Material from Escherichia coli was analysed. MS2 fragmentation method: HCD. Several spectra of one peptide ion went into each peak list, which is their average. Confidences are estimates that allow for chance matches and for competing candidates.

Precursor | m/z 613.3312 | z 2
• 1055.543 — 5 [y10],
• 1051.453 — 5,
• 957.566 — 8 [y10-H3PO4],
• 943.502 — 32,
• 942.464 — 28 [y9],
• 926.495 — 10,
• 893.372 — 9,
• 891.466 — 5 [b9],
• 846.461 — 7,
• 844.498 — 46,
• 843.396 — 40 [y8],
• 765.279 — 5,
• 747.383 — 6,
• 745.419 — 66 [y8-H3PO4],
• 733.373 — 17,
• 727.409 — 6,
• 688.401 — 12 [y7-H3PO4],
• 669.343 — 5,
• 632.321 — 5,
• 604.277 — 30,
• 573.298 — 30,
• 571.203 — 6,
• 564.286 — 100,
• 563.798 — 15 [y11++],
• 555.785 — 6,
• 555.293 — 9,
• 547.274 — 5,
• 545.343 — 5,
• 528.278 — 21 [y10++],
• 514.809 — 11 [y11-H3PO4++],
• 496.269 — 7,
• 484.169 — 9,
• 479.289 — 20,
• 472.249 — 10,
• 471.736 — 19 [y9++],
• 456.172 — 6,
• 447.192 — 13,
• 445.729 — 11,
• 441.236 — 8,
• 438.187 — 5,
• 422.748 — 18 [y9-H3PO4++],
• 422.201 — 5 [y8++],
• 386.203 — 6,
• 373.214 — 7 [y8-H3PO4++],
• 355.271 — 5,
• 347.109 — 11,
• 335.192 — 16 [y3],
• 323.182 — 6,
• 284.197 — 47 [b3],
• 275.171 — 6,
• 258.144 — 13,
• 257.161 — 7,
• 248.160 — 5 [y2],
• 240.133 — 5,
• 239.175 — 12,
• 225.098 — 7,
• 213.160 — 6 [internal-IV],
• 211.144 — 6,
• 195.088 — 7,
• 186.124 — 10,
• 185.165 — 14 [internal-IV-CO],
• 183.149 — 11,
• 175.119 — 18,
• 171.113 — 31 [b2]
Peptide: VAIVGGS[+79.9663]KVSTK
Conf.: high
Molecular formula: C50H93N14O19P; Monoisotopic mass: 1224.6479 Da; Intensity explained: 40%; Cleavages seen: 6 of 11; Taxon: Escherichia coli; Residues the ladder does not order: G5-V9, T11-K12